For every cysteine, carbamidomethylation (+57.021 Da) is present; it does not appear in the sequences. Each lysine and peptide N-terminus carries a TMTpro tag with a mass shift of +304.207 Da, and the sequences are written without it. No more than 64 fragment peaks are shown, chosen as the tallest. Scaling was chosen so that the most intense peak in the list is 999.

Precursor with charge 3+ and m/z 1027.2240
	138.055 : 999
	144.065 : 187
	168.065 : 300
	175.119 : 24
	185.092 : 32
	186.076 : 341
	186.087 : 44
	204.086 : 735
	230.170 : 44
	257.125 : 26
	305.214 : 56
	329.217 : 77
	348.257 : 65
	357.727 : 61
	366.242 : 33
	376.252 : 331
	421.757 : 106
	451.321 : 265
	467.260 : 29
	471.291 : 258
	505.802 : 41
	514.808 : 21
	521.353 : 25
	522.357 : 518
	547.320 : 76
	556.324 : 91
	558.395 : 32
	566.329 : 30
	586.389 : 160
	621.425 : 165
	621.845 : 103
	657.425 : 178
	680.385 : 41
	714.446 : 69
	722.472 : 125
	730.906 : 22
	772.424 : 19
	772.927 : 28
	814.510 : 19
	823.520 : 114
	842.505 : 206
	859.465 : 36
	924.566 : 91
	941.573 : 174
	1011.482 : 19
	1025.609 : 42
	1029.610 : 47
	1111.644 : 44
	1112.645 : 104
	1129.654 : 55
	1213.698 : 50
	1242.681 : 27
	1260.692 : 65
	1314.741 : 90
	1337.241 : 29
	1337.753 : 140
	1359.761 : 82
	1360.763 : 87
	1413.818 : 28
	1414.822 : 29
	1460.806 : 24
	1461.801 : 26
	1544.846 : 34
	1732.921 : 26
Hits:
* APLAGQVSTMVTTSTTTTVAK with O-linked sugar of composition HexNAc2 (+406.159 Da); the site is not settled, probability 90%
Peaks accounted for: 138.055: oxonium HexNAc fragment; 144.065: oxonium HexNAc fragment; 168.065: oxonium HexNAc-2H2O; 186.076: oxonium HexNAc-H2O; 186.087: int(GQ); 204.086: oxonium HexNAc; 257.125: int(AGQ); 305.214: whole tag; 348.257: a1; 376.252: b1; 451.321: y1; 467.260: int(PLAGQ); 522.357: y2; 558.395: a3; 566.329: int(PLAGQV); 586.389: b3; 621.425: y3; 657.425: b4; 714.446: b5; 722.472: y4; 772.927: y12++; 814.510: a6; 823.520: y5; 842.505: b6; 924.566: y6; 941.573: b7; 1025.609: y7; 1111.644: b9-H2O; 1112.645: y8; 1129.654: b9; 1213.698: y9; 1242.681: b10-H2O; 1260.692: b10; 1314.741: y10; 1337.241: Y0++; 1359.761: b11; 1360.763: b11 M+1; 1413.818: y11; 1414.822: y11 M+1; 1460.806: b12; 1461.801: b12 M+1; 1544.846: y12; 1732.921: y14

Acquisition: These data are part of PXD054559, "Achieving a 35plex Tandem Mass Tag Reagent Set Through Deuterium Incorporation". organism=Homo sapiens. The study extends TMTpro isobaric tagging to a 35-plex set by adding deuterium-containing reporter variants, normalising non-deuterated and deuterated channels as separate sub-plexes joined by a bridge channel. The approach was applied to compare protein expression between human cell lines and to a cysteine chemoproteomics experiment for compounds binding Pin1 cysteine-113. Recorded for this sample: material: cells. Proteins were subjected to digestion with trypsin. Spectra were acquired by HCD fragmentation.